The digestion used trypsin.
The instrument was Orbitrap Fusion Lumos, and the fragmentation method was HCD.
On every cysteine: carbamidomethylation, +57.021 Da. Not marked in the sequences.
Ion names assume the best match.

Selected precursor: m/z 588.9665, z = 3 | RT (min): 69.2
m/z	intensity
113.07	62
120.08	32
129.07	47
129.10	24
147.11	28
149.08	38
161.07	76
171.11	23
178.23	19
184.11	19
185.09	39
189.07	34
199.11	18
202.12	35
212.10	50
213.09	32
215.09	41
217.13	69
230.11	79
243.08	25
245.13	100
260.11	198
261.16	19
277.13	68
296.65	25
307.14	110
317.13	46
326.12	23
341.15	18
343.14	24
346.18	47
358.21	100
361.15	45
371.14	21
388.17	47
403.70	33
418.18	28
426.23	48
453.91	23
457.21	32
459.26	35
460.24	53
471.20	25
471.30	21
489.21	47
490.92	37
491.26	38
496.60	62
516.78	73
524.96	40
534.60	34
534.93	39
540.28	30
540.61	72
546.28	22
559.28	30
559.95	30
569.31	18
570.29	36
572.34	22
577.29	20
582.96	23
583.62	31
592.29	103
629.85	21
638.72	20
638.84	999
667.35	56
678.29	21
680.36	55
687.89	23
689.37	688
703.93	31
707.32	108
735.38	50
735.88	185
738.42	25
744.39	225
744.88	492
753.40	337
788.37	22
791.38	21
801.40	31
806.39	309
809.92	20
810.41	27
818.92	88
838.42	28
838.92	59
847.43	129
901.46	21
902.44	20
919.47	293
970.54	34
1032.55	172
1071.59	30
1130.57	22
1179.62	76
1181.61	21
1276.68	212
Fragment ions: 147.11 [y1]; 307.14 [y2]; 592.29 [y4]; 296.65 [y4^2]; 707.32 [y5]; 806.39 [y6]; 403.70 [y6^2]; 919.47 [y7]; 460.24 [y7^2]; 1032.55 [y8]; 516.78 [y8^2]; 1179.62 [y9]; 1276.68 [y10]; 638.84 [y10^2]; 689.37 [y11^2]; 753.40 [y12^2]; 818.92 [y13^2]; 546.28 [y13^3]; 847.43 [y14^2]; 129.07 [b2]; 260.11 [b3]; 388.17 [b4]; 489.21 [b5]; 129.10 [y1-H2O]; 418.18 [y3-H2O]; 788.37 [y6-H2O]; 901.46 [y7-H2O]; 902.44 [y7-NH3]; 680.36 [y11-H2O^2]; 744.39 [y12-H2O^2]; 744.88 [y12-NH3^2]; 809.92 [y13-H2O^2]; 810.41 [y13-NH3^2]; 838.42 [y14-H2O^2]; 838.92 [y14-NH3^2]; 371.14 [b4-NH3]; 471.20 [b5-H2O]; 582.96 [precursor-H2O^3]; 161.07 [int(GM-CO)]; 171.11 [int(TP-CO)]; 189.07 [int(GM)]; 199.11 [int(TP)]; 202.12 [int(QT-CO)]; 212.10 [int(QT-H2O)]; 217.13 [int(PF-CO)]; 230.11 [int(QT)]; 245.13 [int(PF)]; 261.16 [int(FL)]; 317.13 [int(GMQ)]; 343.14 [int(MQT-H2O)]; 346.18 [int(TPF)]; 358.21 [int(PFL)]; 361.15 [int(MQT)]; 459.26 [int(TPFL)]; 471.30 [int(PFLI)]; 120.08 [imm. F]
Candidates, best first:
1) AGMQTPFLIVDRECK: 99%
Molecular formula: C76H125N21O23S2; Mass error: +4.4 ppm; Intensity explained: 79%; Bond coverage: 13 of 14; Neutral mass: 1763.878 Da